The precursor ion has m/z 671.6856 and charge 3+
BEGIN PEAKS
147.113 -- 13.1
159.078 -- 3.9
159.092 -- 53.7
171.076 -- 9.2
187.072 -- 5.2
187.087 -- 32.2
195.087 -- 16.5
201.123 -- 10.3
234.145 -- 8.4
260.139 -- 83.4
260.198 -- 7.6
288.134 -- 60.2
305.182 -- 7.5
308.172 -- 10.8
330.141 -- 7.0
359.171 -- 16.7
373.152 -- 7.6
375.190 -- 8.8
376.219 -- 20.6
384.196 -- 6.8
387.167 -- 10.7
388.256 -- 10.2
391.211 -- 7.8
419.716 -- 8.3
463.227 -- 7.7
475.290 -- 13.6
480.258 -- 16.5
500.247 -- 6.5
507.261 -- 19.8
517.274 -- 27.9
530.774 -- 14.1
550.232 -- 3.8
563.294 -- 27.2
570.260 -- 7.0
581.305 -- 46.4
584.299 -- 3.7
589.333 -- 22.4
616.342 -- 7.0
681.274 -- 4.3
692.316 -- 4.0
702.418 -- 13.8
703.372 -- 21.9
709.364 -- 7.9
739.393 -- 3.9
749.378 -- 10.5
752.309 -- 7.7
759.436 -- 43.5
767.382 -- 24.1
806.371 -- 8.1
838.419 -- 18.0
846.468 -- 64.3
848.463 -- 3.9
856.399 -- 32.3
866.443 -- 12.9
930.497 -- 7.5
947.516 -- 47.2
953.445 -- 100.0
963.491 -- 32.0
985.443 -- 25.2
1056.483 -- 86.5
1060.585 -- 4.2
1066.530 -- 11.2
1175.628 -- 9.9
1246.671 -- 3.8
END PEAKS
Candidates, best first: {"HGITATWADLTSGLNSGAIK": "99%"}
Bonds covered: 16 of 19; Source protein: NADH dehydrogenase subunit (B9G79_03950, A0A1Z3N5N0); Order taken from the database: H1-G2, T4-A5, G17-A18
Ion assignments:
* 147.113 = y1
* 260.198 = y2
* 388.256 = y4
* 475.290 = y5
* 589.333 = y6
* 702.418 = y7
* 759.436 = y8
* 846.468 = y9
* 947.516 = y10
* 1060.585 = y11
* 1175.628 = y12
* 1246.671 = y13
* 195.087 = b2
* 308.172 = b3
* 480.258 = b5
* 581.305 = b6
* 767.382 = b7
* 384.196 = b7²⁺
* 838.419 = b8
* 419.716 = b8²⁺
* 953.445 = b9
* 1066.530 = b10
* 584.299 = b11²⁺
* 930.497 = y10-NH3
* 391.211 = b4-H2O
* 563.294 = b6-H2O
* 749.378 = b7-H2O
* 375.190 = b7-H2O²⁺
* 739.393 = a7
* 159.078 = int(AD-CO)
* 187.072 = int(AD)
* 260.139 = int(TW-CO)
* 288.134 = int(TW)
* 330.141 = int(NSGA)
* 359.171 = int(ATW)
* 373.152 = int(WAD)
* 159.092 = imm(W)
Probably mixed in: FMLHYNFPPYSVGEVGR, charge 3, m/z 671.66; its peaks: y5 517.274, y6 616.342, y7 703.372, b6 806.371, y8 866.443, y9 963.491

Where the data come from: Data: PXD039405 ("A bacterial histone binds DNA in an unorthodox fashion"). Experimental condition: organism: Bdellovibrio bacteriovorus; material: cells; extract: whole cell extract; method: Q Exactive, HCD, 120 min gradient. Peptides were generated by digestion with trypsin. MS/MS fragmentation: HCD.